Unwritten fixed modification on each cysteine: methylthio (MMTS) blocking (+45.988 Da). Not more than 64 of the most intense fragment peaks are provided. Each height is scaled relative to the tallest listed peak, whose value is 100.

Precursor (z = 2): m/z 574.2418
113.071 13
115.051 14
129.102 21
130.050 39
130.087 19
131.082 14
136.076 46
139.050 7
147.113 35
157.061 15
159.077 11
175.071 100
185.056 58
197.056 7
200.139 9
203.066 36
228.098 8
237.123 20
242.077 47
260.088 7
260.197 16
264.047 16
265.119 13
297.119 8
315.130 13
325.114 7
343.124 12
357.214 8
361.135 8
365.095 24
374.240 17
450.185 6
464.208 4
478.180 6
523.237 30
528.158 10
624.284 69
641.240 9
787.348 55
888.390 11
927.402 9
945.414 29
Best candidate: DSGTYTCNIK
Est. probability: 99%
Modifications: only the fixed ones | Chemical formula: C46H74N12O18S2 | Explained intensity: 83% | Cleavages seen: 8 of 9 | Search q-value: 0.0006 | Measured neutral mass: 1146.469 Da
Fragment ions: 147.113 [y1], 260.197 [y2], 374.240 [y3], 523.237 [y4], 624.284 [y5], 787.348 [y6], 888.390 [y7], 945.414 [y8], 203.066 [b2], 260.088 [b3], 361.135 [b4], 129.102 [y1-18], 130.087 [y1-17], 357.214 [y3-17], 927.402 [y8-18], 464.208 [y8-18^2+], 185.056 [b2-18], 242.077 [b3-18], 343.124 [b4-18], 175.071 [a2], 131.082 [int. GT-28], 159.077 [int. GT], 237.123 [int. TY-28], 264.047 [int. CN], 265.119 [int. TY], 365.095 [int. TCN], 478.180 [int. TCNI], 528.158 [int. YTCN], 136.076 [imm. Y]

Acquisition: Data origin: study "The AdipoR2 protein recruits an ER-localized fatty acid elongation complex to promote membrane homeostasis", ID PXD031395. The study's record names Caenorhabditis elegans and Homo sapiens. The digest was prepared with trypsin. Fragmentation: HCD.